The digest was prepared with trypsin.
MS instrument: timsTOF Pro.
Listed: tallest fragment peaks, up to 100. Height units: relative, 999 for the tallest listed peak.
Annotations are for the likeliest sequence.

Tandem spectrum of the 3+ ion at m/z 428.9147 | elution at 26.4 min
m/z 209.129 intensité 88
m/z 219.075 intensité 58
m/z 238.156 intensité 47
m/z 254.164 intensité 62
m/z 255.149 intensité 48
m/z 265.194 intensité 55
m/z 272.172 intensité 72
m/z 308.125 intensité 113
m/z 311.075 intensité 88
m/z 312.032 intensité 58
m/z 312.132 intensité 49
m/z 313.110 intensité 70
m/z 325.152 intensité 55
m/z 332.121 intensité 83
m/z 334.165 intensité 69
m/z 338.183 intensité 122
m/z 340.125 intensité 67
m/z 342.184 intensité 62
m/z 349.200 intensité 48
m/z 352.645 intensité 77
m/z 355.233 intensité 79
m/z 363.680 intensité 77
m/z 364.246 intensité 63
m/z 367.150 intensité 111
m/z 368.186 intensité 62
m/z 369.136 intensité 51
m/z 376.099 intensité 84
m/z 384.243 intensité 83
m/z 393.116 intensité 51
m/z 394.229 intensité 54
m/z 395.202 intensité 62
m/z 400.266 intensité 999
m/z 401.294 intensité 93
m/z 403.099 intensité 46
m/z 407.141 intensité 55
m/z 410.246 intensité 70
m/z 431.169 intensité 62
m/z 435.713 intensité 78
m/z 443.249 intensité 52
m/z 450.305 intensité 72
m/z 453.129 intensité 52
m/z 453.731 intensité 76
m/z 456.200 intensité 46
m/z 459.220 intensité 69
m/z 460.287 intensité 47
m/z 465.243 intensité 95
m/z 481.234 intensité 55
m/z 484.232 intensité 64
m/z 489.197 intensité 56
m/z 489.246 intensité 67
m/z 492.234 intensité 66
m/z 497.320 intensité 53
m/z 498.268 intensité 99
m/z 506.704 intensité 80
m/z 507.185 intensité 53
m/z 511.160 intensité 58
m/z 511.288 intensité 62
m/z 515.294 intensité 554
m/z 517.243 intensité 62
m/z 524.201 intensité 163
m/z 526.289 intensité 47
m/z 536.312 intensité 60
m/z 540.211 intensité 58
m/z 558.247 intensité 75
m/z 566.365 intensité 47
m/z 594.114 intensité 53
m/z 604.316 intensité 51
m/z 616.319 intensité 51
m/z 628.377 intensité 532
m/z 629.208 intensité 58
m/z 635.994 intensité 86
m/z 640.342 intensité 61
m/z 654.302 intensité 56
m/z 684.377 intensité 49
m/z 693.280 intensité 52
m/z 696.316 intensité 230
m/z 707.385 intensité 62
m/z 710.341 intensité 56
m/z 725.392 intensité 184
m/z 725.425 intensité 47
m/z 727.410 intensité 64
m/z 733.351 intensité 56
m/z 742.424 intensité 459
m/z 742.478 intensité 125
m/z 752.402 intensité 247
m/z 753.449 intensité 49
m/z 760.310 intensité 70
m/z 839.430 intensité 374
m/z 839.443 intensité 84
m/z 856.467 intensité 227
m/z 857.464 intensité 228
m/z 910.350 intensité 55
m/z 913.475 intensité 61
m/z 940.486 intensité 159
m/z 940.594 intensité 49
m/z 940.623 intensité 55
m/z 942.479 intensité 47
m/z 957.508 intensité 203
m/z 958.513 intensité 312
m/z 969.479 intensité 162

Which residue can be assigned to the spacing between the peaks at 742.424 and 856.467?
A gap of 114.043 fits asparagine (N), residue mass 114.043.

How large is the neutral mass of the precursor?
Evaluating 3 × (m/z − 1.00728) gives 1283.722 Da.

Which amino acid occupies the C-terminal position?
Arginine [R].

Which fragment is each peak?
255.149: y_2-NH3
272.172: y_2
400.266: y_3
498.268: y_4-NH3
515.294: y_4
526.289: b_5-NH3
628.377: y_5
725.392: y_6-NH3
742.424: y_6
839.443: y_7-NH3
856.467: y_7
857.464: y_7 isotope
940.486: y_8-NH3
957.508: y_8

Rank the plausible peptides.
1. TLITNNLDKPR, 99%

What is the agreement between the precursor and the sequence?
+2.0 ppm, based on a calculated m/z of 428.9139.

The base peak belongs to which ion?
It is y_3 at m/z 400.266: the last 3 residues (KPR), charge 1+.